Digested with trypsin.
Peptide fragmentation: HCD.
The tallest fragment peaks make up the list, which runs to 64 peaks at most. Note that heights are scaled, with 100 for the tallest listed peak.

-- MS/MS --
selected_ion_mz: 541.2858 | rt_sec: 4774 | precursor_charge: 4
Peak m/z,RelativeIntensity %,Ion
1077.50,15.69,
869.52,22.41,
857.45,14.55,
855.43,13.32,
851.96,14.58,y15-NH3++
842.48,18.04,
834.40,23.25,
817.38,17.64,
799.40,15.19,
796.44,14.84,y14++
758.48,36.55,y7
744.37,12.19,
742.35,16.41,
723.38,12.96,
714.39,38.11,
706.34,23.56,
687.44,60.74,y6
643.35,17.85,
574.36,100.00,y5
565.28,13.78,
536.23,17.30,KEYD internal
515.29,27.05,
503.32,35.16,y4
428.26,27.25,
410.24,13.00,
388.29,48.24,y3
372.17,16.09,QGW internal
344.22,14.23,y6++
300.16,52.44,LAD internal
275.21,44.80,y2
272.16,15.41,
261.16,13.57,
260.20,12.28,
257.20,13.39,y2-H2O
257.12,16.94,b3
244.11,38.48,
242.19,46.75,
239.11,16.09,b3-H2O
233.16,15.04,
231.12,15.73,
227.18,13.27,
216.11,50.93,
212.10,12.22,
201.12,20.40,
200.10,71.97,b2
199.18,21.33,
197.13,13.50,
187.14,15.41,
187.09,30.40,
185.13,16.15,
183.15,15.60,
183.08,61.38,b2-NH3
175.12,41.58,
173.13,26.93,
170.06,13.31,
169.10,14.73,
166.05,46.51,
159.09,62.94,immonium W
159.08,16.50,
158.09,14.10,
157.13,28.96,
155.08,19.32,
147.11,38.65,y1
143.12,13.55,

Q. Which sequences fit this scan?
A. AQGWQGLKEYDQALADLKK, high

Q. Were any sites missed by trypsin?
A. 2 altogether: after K8 and K18.

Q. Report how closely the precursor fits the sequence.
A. The calculated m/z equals 541.2865; accordingly, the error equals -1.2 ppm.

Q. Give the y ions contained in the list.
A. y1, y2, y3, y4, y5, y6, y7 and y14.